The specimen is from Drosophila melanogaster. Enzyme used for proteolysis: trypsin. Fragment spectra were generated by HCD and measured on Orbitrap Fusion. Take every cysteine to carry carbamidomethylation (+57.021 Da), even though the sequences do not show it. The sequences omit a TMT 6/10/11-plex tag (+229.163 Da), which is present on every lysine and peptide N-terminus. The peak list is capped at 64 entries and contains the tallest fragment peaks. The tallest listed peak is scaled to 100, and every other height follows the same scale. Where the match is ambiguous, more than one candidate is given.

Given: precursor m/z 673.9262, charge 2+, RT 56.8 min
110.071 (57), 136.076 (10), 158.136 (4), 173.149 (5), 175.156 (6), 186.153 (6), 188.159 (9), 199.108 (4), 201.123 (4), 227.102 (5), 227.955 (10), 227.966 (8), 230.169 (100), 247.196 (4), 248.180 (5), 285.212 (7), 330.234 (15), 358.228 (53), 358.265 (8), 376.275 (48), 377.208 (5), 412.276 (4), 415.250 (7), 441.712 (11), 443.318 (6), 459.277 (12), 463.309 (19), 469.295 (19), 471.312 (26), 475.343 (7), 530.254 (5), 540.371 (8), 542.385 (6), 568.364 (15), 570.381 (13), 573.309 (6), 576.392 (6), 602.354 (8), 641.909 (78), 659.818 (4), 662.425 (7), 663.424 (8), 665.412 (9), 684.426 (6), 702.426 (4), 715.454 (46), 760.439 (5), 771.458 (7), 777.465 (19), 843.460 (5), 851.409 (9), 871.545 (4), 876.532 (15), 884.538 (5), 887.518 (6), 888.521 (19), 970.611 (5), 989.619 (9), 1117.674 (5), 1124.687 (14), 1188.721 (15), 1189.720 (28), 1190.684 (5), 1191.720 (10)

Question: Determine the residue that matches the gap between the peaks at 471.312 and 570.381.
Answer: gap=99.069; residue=valine (V); residue mass=99.068

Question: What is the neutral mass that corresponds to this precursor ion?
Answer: It comes to 1345.838 Da, via (m/z − 1.00728) × 2.

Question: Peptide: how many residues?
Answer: Peptide length = 8 residues.

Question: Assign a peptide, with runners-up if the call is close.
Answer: QLVNSLSK
P(correct): 99%

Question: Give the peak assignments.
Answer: 230.169 is cleaved tag; 330.234 is a1+; 358.228 is b1+; 358.265 is y1-H2O+; 376.275 is y1+; 443.318 is a2+; 463.309 is y2+; 471.312 is b2+; 542.385 is a3+; 570.381 is b3+; 576.392 is y3+; 663.424 is y4+; 665.412 is precursor-NH3++; 684.426 is b4+; 760.439 is y5-NH3+; 771.458 is b5+; 777.465 is y5+; 876.532 is y6+; 884.538 is b6+; 989.619 is y7+